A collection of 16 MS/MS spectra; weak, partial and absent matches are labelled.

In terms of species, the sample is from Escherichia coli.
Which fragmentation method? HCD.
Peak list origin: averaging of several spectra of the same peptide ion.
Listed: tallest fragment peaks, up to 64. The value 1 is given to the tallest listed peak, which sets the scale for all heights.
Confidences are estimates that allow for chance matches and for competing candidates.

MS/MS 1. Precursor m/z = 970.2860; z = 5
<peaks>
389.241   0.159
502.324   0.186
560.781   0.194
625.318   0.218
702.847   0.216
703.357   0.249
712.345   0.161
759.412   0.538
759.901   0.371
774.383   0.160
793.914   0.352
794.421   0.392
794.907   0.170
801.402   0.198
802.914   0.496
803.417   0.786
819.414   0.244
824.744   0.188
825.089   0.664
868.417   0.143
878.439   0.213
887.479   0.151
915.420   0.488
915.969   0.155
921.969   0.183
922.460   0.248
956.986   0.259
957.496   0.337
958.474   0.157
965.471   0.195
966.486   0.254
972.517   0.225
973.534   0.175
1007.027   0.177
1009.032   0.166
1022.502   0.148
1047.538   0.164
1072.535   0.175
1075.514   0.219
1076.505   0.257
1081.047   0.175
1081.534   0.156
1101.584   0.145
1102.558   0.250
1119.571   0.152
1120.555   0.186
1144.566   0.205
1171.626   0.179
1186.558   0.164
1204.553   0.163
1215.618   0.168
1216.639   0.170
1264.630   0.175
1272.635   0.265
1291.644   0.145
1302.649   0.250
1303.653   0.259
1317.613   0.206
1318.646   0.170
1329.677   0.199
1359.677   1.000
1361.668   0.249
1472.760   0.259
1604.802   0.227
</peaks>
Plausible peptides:
#1 LQEHFTVHQVAN[Deamidated]LSPQTVEQN[Deamidated]AAIFAEAEGLLGSNENVDAALLEK [very likely]
Calculated mass: 4846.3937 Da; Explained intensity: 52%
Annotation:
389.241,y3+
502.324,y4+
560.781,b9++
703.357,b12++
759.412,y7+
759.901,b13++
794.421,b14-H2O++
794.907,b14-NH3++
803.417,b14++
915.969,b16++
921.969,y18++
922.460,y18++ isotope
957.496,b17-H2O++
966.486,b17++
972.517,y9+
973.534,y9+ isotope
1007.027,b18-H2O++
1101.584,y10+
1102.558,b9-H2O+
1120.555,b9+
1144.566,b20++
1215.618,y11+
1216.639,y11+ isotope
1264.630,b23-NH3++
1272.635,b11-H2O+
1302.649,y12+
1303.653,y12+ isotope
1329.677,b24++
1359.677,y13+
1472.760,y14+

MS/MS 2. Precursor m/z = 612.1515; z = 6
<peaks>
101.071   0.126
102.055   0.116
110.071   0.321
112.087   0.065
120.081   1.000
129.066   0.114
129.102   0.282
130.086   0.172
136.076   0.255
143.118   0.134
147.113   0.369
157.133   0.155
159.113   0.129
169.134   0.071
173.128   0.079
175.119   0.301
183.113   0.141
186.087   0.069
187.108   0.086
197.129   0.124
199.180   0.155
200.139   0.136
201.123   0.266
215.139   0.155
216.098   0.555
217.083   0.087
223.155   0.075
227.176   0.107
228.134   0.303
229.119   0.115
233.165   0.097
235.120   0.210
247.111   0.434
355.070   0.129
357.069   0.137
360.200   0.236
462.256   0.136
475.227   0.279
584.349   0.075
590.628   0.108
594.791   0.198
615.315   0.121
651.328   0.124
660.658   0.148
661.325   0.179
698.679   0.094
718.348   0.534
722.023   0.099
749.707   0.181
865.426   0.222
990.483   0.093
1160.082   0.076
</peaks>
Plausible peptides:
#1 LNIEANHATLAGHSFHHEIATAIALGLFGSVDANR [very likely]
Calculated mass: 3666.8655 Da; Explained intensity: 49%; From protein: Xylose isomerase (xylA, P00944)
Annotation:
101.071,int. AG-CO
102.055,imm. E
110.071,imm. H
112.087,imm. R-NH3
120.081,imm. F
129.066,int. AG
159.113,int. SV-CO
175.119,y1+
186.087,int. AN
187.108,int. SV
197.129,int. TL-H2O
200.139,a2+
215.139,int. TL
228.134,b2+
360.200,y3+
475.227,y4+
660.658,b18+++
661.325,y6+
718.348,y7+
722.023,b20+++
865.426,y8+
990.483,b18++
1160.082,b22-NH3++

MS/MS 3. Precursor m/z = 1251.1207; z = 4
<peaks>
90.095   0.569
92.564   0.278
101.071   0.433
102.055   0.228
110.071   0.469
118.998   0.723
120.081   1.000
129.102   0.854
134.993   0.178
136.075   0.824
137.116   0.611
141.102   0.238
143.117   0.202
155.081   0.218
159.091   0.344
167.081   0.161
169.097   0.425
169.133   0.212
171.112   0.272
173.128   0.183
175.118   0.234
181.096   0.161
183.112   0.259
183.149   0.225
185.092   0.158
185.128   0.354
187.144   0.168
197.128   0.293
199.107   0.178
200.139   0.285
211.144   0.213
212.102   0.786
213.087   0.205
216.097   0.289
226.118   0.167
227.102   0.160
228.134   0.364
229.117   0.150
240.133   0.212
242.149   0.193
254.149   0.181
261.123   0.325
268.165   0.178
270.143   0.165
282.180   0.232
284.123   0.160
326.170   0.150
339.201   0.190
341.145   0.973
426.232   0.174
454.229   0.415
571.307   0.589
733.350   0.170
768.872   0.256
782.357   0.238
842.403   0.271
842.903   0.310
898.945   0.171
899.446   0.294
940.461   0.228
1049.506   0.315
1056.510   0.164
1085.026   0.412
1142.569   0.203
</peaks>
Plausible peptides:
#1 LSAC[Carbamidomethyl]HNVLFTGHQAFLTAEALTSISQTTLQN[Deamidated]LSNLEKGETCPNELV [long shot]
#2 LSAC[Carbamidomethyl]HNVLFTGHQAFLTAEALTSISQTTLQNLSN[Deamidated]LEKGETCPNELV [long shot]
Annotation (first sequence):
101.071,imm. Q
102.055,imm. E
110.071,imm. H
120.081,imm. F
173.128,a2+
183.112,b2-H2O+
254.149,b3-H2O+
341.145,int. PNE
454.229,int. PNEL
571.307,y5+
733.350,b13++
768.872,b14++
782.357,b7+
842.403,b15++
842.903,b15++ isotope
898.945,b16++
899.446,b16++ isotope
940.461,b17-H2O++
1049.506,b19++
1085.026,b20++

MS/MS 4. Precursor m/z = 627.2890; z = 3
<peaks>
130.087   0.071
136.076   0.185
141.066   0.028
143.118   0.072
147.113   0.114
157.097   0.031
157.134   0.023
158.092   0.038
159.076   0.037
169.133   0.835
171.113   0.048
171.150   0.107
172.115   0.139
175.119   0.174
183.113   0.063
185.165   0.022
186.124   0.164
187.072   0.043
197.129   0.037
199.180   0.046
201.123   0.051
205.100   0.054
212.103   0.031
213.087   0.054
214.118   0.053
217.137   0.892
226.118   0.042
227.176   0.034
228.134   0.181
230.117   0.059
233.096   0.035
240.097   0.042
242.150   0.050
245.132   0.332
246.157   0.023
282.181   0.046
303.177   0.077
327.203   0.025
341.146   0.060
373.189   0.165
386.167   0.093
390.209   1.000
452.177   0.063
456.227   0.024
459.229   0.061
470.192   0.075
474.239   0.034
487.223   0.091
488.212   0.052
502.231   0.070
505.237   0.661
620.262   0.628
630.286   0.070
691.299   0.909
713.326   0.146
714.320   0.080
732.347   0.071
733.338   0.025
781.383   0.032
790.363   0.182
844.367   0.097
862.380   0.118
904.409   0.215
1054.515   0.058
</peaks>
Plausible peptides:
#1 MIQEQTMLN[Deamidated]VADN[Deamidated]SGAR [near certain]
Calculated mass: 1878.8452 Da; Explained intensity: 68%; From protein: Large ribosomal subunit protein uL14 (rplN, P0ADY3)
Annotation:
143.118,int. VA-CO
158.092,y1-NH3+
159.076,int. AD-CO
171.113,int. VA
175.119,y1+
187.072,int. AD
205.100,int. TM-CO
212.103,int. QT-H2O
217.137,a2+
230.117,int. QT
233.096,int. TM
242.150,int. IQ
245.132,b2+
246.157,y2+
303.177,y3+
373.189,b3+
386.167,int. QEQ
390.209,y4+
459.229,int. MLN[Deamidated]V
474.239,a4+
487.223,y5-H2O+
488.212,y5-NH3+
502.231,b4+
505.237,y5+
620.262,y6+
630.286,b5+
691.299,y7+
713.326,b6-H2O+
714.320,b6-H2O+ isotope
790.363,y8+
844.367,b7-H2O+
862.380,b7+

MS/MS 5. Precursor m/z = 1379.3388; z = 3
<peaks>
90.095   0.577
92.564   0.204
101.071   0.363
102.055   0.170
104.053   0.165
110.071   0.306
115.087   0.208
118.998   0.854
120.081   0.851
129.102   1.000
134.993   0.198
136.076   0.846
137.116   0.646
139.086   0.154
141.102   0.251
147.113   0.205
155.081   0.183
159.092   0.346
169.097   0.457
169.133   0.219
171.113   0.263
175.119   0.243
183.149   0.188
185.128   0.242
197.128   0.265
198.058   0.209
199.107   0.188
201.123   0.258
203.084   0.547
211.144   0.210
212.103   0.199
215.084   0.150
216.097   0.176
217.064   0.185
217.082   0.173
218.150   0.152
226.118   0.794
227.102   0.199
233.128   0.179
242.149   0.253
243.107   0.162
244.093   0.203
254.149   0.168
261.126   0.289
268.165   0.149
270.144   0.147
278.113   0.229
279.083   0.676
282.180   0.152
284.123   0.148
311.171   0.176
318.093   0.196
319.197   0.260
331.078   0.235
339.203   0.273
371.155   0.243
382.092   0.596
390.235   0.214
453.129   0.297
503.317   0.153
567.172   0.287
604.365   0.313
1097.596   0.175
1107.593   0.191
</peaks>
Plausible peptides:
#1 MM[Oxidation]CANPQLNELDNTISEMLKEGAQVDLTANQLTLATAK [likely]
#2 M[Oxidation]MCANPQLNELDNTISEMLKEGAQVDLTANQLTLATAK [long shot]
From protein: Heat shock protein HslJ (hslJ, P52644)
Annotation (first sequence):
101.071,imm. Q
102.055,imm. E
104.053,imm. M
129.102,y1-H2O+
147.113,y1+
201.123,y2-NH3+
215.084,b2-CH4SO+
218.150,y2+
279.083,b2+
318.093,b3-CH4SO+
319.197,y3+
382.092,b3+
390.235,y4+
453.129,b4+
503.317,y5+
567.172,b5+
604.365,y6+

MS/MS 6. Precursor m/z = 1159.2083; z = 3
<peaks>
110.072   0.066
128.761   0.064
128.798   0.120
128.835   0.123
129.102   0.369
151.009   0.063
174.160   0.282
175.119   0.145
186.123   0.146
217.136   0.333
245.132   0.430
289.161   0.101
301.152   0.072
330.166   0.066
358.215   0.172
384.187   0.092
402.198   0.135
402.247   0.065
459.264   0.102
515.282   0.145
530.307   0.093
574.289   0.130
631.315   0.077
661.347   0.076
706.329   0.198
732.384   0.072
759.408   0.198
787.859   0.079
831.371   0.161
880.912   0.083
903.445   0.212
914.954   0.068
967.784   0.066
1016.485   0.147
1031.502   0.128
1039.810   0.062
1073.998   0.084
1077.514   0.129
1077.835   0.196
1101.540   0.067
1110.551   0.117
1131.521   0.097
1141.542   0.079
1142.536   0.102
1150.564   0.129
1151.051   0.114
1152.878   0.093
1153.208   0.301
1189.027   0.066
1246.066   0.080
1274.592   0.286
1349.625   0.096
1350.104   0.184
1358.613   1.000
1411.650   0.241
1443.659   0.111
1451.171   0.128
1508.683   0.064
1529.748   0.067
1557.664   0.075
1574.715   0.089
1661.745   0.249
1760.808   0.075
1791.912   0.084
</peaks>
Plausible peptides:
#1 MILTDGKPEIDDDTGLVSYHDQ[Deamidated]QGNAMQINR [toss-up]
#2 MILTDGKPEIDDDTGLVSYHDQQGN[Deamidated]AMQINR [toss-up]
From protein: Uncharacterized lipoprotein YgdR (ygdR, P65294)
Annotation (first sequence):
110.072,imm. H
175.119,y1+
217.136,a2+
245.132,b2+
289.161,y2+
301.152,int. DGK
330.166,int. LTD
358.215,b3+
402.198,int. TDGK
402.247,y3+
459.264,b4+
530.307,y4+
574.289,b5+
631.315,b6+
661.347,y5+
732.384,y6+
759.408,b7+
903.445,y8+
1031.502,y9+
1077.835,y29+++
1153.208,precursor-H2O+++
1246.066,y22++
1350.104,y24-H2O++
1443.659,b13+
1557.664,y13-H2O+

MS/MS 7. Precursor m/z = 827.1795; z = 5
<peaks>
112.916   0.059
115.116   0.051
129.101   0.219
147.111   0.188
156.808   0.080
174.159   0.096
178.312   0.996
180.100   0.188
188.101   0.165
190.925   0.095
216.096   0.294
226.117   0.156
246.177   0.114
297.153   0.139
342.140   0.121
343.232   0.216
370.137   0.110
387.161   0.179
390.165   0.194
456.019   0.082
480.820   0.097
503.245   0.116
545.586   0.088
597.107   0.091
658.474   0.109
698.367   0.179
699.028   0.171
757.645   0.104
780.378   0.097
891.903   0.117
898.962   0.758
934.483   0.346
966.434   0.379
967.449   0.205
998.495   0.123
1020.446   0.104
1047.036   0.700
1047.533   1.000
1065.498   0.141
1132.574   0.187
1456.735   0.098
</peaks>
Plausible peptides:
#1 LM[Oxidation]EIAQQQHAQQQTAGADASANN[Deamidated]AKDDDVVDAEFEEVK [long shot]
#2 LM[Oxidation]EIAQQQHAQQQTAGADASAN[Deamidated]NAKDDDVVDAEFEEVK [long shot]
Annotation (first sequence):
129.101,y1-H2O+
147.111,y1+
246.177,y2+
390.165,b3+
503.245,b4+
780.378,y6+
966.434,y8+
967.449,y8+ isotope
1065.498,y9+

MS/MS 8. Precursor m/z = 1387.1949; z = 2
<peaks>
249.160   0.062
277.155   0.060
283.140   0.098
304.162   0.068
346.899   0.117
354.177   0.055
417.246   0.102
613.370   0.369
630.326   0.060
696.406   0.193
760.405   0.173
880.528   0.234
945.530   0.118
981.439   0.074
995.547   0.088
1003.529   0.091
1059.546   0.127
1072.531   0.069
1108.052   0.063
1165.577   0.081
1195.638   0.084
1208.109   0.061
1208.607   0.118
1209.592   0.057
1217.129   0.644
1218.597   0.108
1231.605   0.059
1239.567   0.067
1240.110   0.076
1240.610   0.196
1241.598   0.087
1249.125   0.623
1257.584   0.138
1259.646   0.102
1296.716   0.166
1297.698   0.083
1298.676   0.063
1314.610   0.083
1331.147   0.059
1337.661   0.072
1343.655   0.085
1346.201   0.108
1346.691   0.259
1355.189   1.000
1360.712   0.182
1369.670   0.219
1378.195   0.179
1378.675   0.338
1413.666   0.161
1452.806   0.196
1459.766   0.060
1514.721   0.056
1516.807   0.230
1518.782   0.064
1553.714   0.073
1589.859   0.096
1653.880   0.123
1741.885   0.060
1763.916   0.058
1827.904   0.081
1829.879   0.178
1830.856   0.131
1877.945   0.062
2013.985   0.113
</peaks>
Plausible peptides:
#1 LYPANATTNSSHGVTSIDAIM[Oxidation]PVLER [near certain]
Calculated mass: 2772.3752 Da; Explained intensity: 77%; From protein: Dihydroorotase (pyrC, P05020)
Annotation:
249.160,a2+
277.155,b2+
283.140,int. PAN
304.162,y2+
354.177,int. PANA
417.246,y3+
613.370,y5+
630.326,b6+
696.406,y6-CH4SO+
760.405,y6+
880.528,y8-CH4SO+
995.547,y9-CH4SO+
1059.546,y9+
1072.531,y20++
1108.052,y21++
1217.129,y24-CH4SO++
1239.567,b12-H2O+
1240.110,y24-H2O++
1240.610,y24-NH3++
1249.125,y24++
1257.584,b12+
1259.646,y11+
1296.716,y12-CH4SO+
1297.698,y12-CH4SO+ isotope
1314.610,b13+
1355.189,precursor-CH4SO++
1360.712,y12+
1378.195,precursor-H2O++
1378.675,precursor-NH3++
1413.666,b14+
1452.806,y14-CH4SO+
1459.766,y13+
1514.721,b15+
1516.807,y14+
1589.859,y15-CH4SO+
1653.880,y15+
1763.916,y17-CH4SO+
1827.904,y17+
1829.879,b18+
1830.856,b18+ isotope
2013.985,b20+

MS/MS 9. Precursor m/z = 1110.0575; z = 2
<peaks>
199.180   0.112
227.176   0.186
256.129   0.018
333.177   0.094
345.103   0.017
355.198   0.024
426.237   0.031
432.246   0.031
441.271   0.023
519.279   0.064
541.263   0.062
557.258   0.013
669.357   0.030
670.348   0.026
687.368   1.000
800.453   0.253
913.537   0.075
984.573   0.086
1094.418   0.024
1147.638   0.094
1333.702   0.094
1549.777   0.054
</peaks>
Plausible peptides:
#1 LLVDNN[Deamidated]SEGEYAIIPASVADK [likely]
#2 LLVDN[Deamidated]NSEGEYAIIPASVADK [long shot]
From protein: Uncharacterized protein YaiL (yaiL, P51024)
Annotation (first sequence):
199.180,a2+
227.176,b2+
256.129,int. PAS
333.177,y3+
345.103,int. DNN[Deamidated]
355.198,int. PASV
426.237,int. PASVA
432.246,y4+
441.271,b4+
519.279,y5+
541.263,int. PASVAD
669.357,y7-H2O+
670.348,b6+
687.368,y7+
800.453,y8+
913.537,y9+
984.573,y10+
1147.638,y11+
1333.702,y13+
1549.777,y15+

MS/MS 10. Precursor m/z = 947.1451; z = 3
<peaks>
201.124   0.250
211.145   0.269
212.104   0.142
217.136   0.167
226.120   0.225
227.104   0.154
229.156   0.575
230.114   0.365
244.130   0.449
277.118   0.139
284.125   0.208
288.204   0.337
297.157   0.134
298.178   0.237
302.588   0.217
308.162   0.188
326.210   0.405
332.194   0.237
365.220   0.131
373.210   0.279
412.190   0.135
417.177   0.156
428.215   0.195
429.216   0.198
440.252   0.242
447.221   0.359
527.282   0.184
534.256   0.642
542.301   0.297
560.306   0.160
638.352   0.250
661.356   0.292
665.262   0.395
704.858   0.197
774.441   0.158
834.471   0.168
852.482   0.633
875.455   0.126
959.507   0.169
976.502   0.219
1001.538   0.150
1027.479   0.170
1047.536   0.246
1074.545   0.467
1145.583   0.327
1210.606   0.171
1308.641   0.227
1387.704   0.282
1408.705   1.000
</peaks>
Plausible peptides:
#1 LTTLQDN[Deamidated]TITTSLQYAN[Deamidated]GQITLN[Deamidated]GQK [very likely]
Calculated mass: 2838.4135 Da; Explained intensity: 24%; From protein: Protein YdgA (ydgA, P77804)
Annotation:
298.178,b3-H2O+
332.194,y3+
429.216,y4-H2O+
447.221,y4+
560.306,y5+
661.356,y6+
774.441,y7+
959.507,y9+
976.502,y18++
1001.538,b9+
1074.545,y10+
1145.583,y11+
1308.641,y12+

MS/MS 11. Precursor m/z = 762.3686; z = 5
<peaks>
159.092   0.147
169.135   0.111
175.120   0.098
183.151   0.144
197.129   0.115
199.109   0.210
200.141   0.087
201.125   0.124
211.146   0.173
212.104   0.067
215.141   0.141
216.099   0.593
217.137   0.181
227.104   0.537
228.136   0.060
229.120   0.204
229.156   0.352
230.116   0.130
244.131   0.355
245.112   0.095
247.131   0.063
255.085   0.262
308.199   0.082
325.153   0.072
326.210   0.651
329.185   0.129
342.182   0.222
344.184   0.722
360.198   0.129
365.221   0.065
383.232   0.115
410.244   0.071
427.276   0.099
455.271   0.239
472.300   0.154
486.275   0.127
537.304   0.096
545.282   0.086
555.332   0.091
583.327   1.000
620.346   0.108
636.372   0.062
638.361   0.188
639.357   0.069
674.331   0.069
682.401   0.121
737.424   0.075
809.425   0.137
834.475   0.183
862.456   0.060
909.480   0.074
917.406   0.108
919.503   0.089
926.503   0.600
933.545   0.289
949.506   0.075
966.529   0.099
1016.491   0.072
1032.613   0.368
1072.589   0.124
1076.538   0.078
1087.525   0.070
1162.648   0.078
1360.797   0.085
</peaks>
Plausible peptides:
#1 MLVSSDKLSNDPMNVIDWVNMFALAVNEENAAGGR [toss-up]
Annotation:
159.092,imm. W
175.120,y1+
217.137,a2+
360.198,y4+
545.282,y6+
674.331,y7+
917.406,y9+
1016.491,y10+
1087.525,y11+

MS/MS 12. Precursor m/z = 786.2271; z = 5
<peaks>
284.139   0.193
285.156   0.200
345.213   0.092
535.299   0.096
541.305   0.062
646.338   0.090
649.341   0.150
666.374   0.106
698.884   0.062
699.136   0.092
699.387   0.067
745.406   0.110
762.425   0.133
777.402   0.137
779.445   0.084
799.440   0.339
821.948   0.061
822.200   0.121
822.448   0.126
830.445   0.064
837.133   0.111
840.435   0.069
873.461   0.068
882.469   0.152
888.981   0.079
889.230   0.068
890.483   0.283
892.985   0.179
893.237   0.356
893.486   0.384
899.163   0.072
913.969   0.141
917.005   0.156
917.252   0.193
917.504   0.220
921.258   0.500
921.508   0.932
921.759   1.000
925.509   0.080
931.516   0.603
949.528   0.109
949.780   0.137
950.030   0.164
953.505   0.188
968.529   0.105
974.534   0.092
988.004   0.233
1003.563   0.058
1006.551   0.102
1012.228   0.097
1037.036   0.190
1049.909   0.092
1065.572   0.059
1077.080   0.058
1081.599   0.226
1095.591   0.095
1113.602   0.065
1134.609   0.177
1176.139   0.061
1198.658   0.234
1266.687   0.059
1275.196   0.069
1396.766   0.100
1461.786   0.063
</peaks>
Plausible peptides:
#1 MIIGNIHN[Deamidated]LQPWLPQELRQAIEHIKAHVTAETPK [toss-up]
#2 MIIGN[Deamidated]IHNLQPWLPQELRQAIEHIKAHVTAETPK [long shot]
From protein: Toxin-antitoxin biofilm protein TabA (tabA, P0AF96)
Annotation (first sequence):
285.156,int. IGN
345.213,y3+
541.305,y10++
646.338,y6+
666.374,y12++
745.406,y7+
799.440,y21+++
837.133,y22+++
882.469,y8+
899.163,y23+++
931.516,y24+++
953.505,y9+
1081.599,y10+
1198.658,y21++
1396.766,y24++

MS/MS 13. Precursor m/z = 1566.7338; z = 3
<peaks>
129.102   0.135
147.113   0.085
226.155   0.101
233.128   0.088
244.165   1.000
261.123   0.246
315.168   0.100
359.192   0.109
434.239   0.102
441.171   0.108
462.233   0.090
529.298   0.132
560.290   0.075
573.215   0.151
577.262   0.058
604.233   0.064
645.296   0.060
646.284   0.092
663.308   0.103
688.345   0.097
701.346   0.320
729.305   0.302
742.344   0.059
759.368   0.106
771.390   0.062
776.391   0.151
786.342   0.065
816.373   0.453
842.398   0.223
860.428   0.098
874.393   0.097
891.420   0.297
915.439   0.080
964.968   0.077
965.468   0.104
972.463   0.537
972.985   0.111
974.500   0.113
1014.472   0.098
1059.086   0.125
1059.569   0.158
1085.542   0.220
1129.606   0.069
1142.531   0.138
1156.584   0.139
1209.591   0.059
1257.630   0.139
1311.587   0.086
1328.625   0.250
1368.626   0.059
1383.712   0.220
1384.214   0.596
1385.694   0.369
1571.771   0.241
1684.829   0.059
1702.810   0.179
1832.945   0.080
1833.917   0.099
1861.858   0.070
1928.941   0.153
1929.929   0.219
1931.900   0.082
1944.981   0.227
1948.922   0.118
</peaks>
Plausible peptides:
#1 LSNFSNLDPDMLNKPFDPN[Deamidated]N[Deamidated]DYSIPYIWGATAIGVN[Deamidated]GDAVDPK [likely]
#2 LSNFSNLDPDMLN[Deamidated]KPFDPNN[Deamidated]DYSIPYIWGATAIGVN[Deamidated]GDAVDPK [long shot]
#3 LSNFSNLDPDMLN[Deamidated]KPFDPN[Deamidated]NDYSIPYIWGATAIGVN[Deamidated]GDAVDPK [long shot]
Annotation (first sequence):
129.102,y1-H2O+
147.113,y1+
226.155,y2-H2O+
233.128,int. PY-CO
244.165,y2+
261.123,int. PY
315.168,b3+
359.192,y3+
434.239,a4+
462.233,b4+
529.298,y5+
560.290,int. PYIW
645.296,b6-H2O+
646.284,b6-NH3+
663.308,b6+
688.345,int. PYIWGA
701.346,y7+
759.368,b7-NH3+
776.391,b7+
816.373,y8+
874.393,b8-NH3+
891.420,b8+
915.439,y9+
972.463,y10+
972.985,y19++
1014.472,b18-H2O++
1085.542,y11+
1156.584,y12+
1257.630,y13+
1385.694,y15+
1571.771,y16+
1931.900,b17-NH3+
1944.981,y19+
1948.922,b17+

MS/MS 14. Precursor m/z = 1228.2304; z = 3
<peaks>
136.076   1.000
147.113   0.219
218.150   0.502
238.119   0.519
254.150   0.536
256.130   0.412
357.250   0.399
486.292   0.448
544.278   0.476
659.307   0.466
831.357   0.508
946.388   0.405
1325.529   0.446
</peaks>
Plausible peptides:
#1 LTGITLSTEAATDTGGTNPASIEGVYTDN[Deamidated]GN[Deamidated]DYYAK [toss-up]
Annotation:
136.076,imm. Y
147.113,y1+
218.150,y2+
238.119,int. PAS-H2O
254.150,b3-H2O+
256.130,int. PAS
486.292,b5+
544.278,y4+
659.307,y5+
831.357,y7+
946.388,y8+
1325.529,y11+

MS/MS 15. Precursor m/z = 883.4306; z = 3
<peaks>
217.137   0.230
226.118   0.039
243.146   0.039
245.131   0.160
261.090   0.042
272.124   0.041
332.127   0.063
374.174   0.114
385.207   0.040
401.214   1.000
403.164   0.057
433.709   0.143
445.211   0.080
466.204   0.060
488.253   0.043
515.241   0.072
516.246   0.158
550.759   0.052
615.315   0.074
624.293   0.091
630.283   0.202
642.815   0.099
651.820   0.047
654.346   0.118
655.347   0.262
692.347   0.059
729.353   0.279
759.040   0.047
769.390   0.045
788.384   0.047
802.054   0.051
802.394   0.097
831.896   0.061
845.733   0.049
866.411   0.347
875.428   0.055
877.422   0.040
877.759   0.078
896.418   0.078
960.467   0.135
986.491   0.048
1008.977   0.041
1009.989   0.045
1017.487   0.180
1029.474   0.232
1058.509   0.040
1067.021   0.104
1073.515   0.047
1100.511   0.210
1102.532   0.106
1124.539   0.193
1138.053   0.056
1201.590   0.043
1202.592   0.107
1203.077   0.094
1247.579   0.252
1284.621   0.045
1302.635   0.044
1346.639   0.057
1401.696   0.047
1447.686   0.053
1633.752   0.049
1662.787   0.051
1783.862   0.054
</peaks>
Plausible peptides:
#1 LMEAAVNKESGATVFAYHVNDPER [near certain]
Calculated mass: 2647.2701 Da; Explained intensity: 86%; From protein: Glucose-1-phosphate thymidylyltransferase 1 (rfbA, P37744)
Annotation:
217.137,a2+
243.146,int. NK
245.131,b2+
261.090,int. ME
272.124,int. EAA
332.127,int. MEA
374.174,b3+
401.214,y3+
403.164,int. MEAA
433.709,y7++
445.211,b4+
466.204,int. HVND
488.253,a5+
515.241,y8++
516.246,b5+
550.759,y9++
615.315,b6+
624.293,y10++
630.283,y5+
642.815,b13-H2O++
651.820,b13++
692.347,b14-H2O++
729.353,b7+
759.040,y21+++
788.384,y14++
802.054,y22+++
802.394,y22+++ isotope
831.896,y15++
845.733,y23+++
866.411,y7+
877.422,precursor-H2O+++
877.759,precursor-NH3+++
896.418,y16++
960.467,b18++
986.491,b9+
1008.977,y18-NH3++
1017.487,y18++
1029.474,y8+
1058.509,b20-NH3++
1067.021,b20++
1100.511,y9+
1102.532,y20++
1124.539,b21++
1138.053,y21++
1201.590,b12+
1247.579,y10+
1284.621,b13-H2O+
1302.635,b13+
1346.639,y11+
1401.696,b14+
1447.686,y12+
1662.787,y15+

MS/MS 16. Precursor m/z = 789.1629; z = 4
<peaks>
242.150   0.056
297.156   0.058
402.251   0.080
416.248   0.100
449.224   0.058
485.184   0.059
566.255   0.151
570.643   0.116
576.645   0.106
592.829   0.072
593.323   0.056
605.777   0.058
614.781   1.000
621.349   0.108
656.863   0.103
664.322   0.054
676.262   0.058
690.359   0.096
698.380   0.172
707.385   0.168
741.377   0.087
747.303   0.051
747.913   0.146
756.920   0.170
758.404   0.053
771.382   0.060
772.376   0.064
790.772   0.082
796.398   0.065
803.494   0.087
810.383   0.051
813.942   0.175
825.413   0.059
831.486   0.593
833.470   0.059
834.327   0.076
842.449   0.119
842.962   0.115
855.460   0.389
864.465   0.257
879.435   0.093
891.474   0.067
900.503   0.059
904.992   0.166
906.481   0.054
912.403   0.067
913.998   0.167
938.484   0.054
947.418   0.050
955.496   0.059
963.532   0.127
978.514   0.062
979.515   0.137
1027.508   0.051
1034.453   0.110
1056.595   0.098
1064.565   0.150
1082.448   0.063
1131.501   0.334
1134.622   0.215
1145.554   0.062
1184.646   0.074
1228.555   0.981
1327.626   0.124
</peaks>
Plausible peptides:
#1 LVHRDPLPGAQQTVNTAVPPSLSAHC[Carbamidomethyl]LKM[Oxidation] [likely]
#2 LVHRDPLPGAQQTVNTVAPPSLSAHC[Carbamidomethyl]LKM[Oxidation] [long shot]
Annotation (first sequence):
416.248,b7++
576.645,b16+++
592.829,b11++
593.323,b11++ isotope
621.349,b5+
656.863,b12++
698.380,b13-H2O++
707.385,b13++
747.913,b14-H2O++
756.920,b14++
803.494,a7+
813.942,b15++
831.486,b7+
855.460,b16-H2O++
864.465,b16++
891.474,b17-NH3++
1056.595,b10+
1184.646,b11+